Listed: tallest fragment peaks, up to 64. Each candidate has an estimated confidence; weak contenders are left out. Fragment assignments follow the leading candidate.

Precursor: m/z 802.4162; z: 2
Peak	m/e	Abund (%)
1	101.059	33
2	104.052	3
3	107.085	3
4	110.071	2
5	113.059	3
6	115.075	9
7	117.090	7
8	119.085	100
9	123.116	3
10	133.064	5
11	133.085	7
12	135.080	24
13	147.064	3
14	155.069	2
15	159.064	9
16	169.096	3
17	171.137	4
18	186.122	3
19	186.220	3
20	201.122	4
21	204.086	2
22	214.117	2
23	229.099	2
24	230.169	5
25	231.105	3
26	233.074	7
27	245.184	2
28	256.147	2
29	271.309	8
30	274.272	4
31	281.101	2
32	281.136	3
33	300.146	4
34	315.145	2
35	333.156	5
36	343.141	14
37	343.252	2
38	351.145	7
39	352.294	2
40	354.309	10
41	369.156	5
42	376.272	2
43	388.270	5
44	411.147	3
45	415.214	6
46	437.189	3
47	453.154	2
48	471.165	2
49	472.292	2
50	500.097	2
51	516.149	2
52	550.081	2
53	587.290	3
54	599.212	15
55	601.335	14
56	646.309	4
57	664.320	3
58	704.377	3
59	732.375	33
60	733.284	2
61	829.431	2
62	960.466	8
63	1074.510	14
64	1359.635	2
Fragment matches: 245.184 (y2+) | 343.252 (b1+) | 472.292 (b2+) | 601.335 (b3+) | 732.375 (b4+) | 829.431 (b5+) | 960.466 (b6+) | 1074.510 (b7+) | 1359.635 (b10+) | 704.377 (a4+) | 104.052 (immonium M) | 230.169 (cleaved tag)
Leading candidate: [TMT6plex]-IEEMPMNVADLI
Match probability: 0.99
Runners-up: none close
PTMs: a TMT 6/10/11-plex tag on the N-terminus; Formula: C67[13C]4H119N14[15N]O22S2; Calculated mass: 1602.8200 Da; Backbone bonds with an ion: 8 of 11; Protein's organism: Nematostella vectensis; Precursor neutral mass: 1602.818 Da

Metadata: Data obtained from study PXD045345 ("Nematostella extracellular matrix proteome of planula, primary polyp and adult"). The biological material was derived from Nematostella vectensis. Recorded for this sample: material: decellularized mesoglea (extracellular matrix). The proteins underwent trypsin digestion. Acquired on Q Exactive.